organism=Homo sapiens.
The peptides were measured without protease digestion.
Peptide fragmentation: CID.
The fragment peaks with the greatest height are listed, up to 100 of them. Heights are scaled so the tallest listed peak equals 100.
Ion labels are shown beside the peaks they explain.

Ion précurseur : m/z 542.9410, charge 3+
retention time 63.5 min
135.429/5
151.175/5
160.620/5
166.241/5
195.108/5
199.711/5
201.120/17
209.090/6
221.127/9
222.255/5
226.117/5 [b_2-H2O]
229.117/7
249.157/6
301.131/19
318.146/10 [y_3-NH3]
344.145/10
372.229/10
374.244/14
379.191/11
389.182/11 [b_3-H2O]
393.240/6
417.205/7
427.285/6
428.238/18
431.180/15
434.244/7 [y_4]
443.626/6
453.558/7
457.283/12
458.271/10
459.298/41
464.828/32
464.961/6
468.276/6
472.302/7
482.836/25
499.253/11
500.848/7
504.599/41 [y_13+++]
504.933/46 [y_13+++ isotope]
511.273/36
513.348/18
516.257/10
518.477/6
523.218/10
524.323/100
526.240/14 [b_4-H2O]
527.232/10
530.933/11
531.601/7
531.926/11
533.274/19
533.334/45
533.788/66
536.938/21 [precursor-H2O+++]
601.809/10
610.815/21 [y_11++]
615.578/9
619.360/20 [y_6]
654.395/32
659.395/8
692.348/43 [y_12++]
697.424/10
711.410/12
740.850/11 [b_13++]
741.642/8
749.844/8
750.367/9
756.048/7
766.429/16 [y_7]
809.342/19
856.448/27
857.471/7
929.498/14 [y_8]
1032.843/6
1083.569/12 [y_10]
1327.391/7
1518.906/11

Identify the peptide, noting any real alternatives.
DKYHPGYFGKVGMK - 0.99